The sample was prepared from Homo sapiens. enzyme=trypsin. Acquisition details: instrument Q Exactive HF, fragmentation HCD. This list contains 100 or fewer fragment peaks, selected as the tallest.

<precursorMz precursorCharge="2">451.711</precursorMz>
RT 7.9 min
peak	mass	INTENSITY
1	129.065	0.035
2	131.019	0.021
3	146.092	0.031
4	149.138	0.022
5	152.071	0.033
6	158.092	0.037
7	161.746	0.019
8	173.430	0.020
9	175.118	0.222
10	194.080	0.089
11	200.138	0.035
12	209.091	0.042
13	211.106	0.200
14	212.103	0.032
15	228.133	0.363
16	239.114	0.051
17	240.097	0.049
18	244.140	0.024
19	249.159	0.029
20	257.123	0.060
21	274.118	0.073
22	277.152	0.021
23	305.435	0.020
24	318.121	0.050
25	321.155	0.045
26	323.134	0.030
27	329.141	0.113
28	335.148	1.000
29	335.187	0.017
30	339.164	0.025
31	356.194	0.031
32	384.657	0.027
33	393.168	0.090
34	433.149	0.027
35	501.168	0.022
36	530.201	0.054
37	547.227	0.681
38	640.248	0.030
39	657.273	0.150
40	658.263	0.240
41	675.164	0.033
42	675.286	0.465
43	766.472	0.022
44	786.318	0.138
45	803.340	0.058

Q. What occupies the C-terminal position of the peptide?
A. Arginine, written R.

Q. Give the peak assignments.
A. 175.118 = y1+ | 335.148 = y2+ | 547.227 = y4+ | 274.118 = y4++ | 675.286 = y5+ | 803.340 = y6+ | 228.133 = b2+ | 356.194 = b3+ | 158.092 = y1-NH3+ | 318.121 = y2-NH3+ | 433.149 = y3-NH3+ | 530.201 = y4-NH3+ | 657.273 = y5-H2O+ | 658.263 = y5-NH3+ | 329.141 = y5-H2O++ | 786.318 = y6-NH3+ | 393.168 = y6-H2O++ | 211.106 = b2-NH3+ | 339.164 = b3-NH3+ | 200.138 = a2+ | 257.123 = internal QQ

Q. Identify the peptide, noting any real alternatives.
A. VQQPDC[Carbamidomethyl]R (confident)

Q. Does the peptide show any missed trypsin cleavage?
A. No missed cleavages.

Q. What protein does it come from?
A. Complement C4-A (C4A, P0C0L4), residues 723 to 729; number of other genes with the same peptide: 1.

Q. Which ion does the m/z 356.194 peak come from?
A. The annotation at m/z 356.194 is b3+, which stands for the first 3 residues (VQQ), charge 1+.